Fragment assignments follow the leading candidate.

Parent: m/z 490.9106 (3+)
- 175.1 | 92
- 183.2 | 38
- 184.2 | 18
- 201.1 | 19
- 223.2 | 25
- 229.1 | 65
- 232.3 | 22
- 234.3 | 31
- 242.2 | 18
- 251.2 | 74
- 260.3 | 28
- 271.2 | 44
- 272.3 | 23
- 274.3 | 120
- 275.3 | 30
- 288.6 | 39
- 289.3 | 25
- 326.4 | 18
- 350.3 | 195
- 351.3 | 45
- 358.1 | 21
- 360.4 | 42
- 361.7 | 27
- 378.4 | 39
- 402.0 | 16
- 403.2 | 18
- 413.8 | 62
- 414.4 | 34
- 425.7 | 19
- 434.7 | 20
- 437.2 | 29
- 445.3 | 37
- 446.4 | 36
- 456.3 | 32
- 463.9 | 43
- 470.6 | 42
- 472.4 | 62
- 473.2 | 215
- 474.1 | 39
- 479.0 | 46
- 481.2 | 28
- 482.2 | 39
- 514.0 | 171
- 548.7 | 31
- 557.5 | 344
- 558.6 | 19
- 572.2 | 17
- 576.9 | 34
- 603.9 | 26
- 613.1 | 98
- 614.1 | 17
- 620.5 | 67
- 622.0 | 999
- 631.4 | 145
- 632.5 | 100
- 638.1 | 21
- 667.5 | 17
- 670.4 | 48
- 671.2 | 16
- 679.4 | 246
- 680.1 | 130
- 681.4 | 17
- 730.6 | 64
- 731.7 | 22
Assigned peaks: 175.1 = y1; 378.4 = y6²⁺; 413.8 = y7²⁺; 514.0 = y9²⁺; 557.5 = y10²⁺; 622.0 = y11²⁺; 679.4 = y12²⁺; 229.1 = b2; 358.1 = b3; 445.3 = b4; 613.1 = y11-H2O²⁺ or y11-NH3²⁺
Candidate: LDESSLASHLNER, probability 99%
Modified residues: none
Molecular formula: C60H99N19O24
Calculated mass: 1469.7110 Da
Precursor mass error: -0.7 ppm
Explained intensity: 48%
Bonds covered: 7 of 12
Measured neutral mass: 1469.710 Da
Order not shown by the fragments: S5-L6, S8-E12

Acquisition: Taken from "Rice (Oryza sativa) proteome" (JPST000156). The analysed material came from Oryza sativa. The sample: material: undifferentiated cultured cells; extract: tryptic digest. Peptides were produced with trypsin as the protease. Data acquired on LTQ Orbitrap. The fragment scans are low resolution (about ±0.5 m/z).